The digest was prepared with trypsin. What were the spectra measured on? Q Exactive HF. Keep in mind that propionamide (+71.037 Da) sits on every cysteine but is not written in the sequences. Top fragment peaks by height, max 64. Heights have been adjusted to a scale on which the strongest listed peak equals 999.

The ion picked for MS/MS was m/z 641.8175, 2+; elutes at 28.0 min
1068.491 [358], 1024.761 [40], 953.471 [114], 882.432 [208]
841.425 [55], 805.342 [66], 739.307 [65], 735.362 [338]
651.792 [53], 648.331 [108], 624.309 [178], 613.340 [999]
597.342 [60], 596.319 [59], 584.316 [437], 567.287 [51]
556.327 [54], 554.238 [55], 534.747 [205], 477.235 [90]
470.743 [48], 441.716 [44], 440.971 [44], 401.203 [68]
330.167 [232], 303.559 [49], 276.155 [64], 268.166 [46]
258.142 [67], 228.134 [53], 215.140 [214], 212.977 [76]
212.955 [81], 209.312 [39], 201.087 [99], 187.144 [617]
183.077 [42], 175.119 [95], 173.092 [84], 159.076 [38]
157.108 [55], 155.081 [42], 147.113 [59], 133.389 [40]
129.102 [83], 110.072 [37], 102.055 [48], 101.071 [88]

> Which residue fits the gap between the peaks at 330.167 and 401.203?
The gap is 71.036, which matches alanine (A), residue mass 71.037.

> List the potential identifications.
TLDAFSSEKER - 99%

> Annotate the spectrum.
[(102.055, "imm E"), (157.108, "y1-H2O"), (175.119, "y1"), (187.144, "a2"), (215.140, "b2"), (330.167, "b3"), (401.203, "b4"), (441.716, "y7++"), (477.235, "y8++"), (534.747, "y9++"), (648.331, "y5"), (735.362, "y6"), (882.432, "y7"), (953.471, "y8"), (1068.491, "y9")]

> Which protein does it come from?
Serine/threonine-protein phosphatase CPPED1 (CPPED1, Q58DC0), residues 17 to 27.

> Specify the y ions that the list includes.
y1, y5, y6, y7, y8 and y9.

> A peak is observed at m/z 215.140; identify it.
At m/z 215.140 the ion is b2, which denotes the first 2 residues (TL), charge 1+.

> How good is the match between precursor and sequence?
The theoretical value, m/z 641.8173, yields a relative error of +0.3 ppm.